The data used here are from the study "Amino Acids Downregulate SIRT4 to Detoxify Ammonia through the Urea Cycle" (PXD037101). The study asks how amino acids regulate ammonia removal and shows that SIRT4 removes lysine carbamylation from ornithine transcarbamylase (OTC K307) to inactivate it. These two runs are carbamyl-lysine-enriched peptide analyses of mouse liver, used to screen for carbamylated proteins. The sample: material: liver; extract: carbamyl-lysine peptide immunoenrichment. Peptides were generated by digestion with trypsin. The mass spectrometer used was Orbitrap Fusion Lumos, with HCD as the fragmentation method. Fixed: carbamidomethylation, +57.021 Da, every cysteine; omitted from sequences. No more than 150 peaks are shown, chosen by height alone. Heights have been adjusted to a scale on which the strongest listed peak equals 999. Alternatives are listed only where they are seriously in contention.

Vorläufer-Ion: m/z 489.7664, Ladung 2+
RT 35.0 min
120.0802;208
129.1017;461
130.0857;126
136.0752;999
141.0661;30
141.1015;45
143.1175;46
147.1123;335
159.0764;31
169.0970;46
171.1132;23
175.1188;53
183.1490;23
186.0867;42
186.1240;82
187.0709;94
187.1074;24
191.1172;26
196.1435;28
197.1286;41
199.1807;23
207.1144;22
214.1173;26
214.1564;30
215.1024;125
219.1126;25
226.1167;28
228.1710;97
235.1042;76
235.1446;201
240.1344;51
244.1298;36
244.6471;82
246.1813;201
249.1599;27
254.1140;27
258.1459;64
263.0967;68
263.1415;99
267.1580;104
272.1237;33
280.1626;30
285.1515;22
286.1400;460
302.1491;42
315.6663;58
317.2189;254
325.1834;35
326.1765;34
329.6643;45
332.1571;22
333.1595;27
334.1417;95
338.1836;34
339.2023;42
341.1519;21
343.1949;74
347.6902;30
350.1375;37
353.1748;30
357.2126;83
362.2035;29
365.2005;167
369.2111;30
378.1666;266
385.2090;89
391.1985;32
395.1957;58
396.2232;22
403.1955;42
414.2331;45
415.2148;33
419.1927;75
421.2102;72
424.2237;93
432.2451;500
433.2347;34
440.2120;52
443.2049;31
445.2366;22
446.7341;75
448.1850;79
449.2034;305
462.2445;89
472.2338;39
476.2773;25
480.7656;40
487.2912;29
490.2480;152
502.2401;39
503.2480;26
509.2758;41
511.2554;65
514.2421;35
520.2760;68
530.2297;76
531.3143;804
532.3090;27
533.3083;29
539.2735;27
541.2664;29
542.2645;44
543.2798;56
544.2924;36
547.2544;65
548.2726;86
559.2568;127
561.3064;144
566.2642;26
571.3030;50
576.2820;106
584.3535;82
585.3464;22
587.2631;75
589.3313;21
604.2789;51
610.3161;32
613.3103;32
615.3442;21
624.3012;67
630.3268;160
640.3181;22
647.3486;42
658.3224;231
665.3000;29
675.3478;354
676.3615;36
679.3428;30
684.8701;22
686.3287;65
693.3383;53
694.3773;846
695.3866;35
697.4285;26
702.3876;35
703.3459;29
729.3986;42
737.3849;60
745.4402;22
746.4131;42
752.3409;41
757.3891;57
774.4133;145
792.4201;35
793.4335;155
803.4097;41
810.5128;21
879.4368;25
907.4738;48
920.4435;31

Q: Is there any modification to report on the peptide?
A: The answer is no.

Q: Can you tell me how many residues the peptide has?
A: The peptide has 9 residues.

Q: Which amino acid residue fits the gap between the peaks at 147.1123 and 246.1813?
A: Between the peaks lies a gap of 99.0690, matching valine (V), for which the residue mass is 99.0684.

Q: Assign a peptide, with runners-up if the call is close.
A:
1. ANVYVDAVK, probability 99%

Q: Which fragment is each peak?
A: 129.1017: y1-H2O | 130.0857: y1-NH3 | 136.0752: imm(Y) | 147.1123: y1 | 186.0867: b2 | 228.1710: y2-H2O | 246.1813: y2 | 285.1515: b3 | 286.1400: internal VDA | 317.2189: y3 | 347.6902: y6 2+ | 378.1666: internal YVD | 385.2090: internal VDAV | 414.2331: y4-H2O | 415.2148: y4-NH3 | 432.2451: y4 | 445.2366: y8-H2O 2+ | 449.2034: internal YVDA | 480.7656: precursor-H2O 2+ | 531.3143: y5 | 676.3615: y6-H2O | 694.3773: y6 | 695.3866: y6 isotope | 793.4335: y7

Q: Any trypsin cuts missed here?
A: No missed cleavages.

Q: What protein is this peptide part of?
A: Apolipoprotein A-I (Apoa1, Q00623), residues 38 to 46.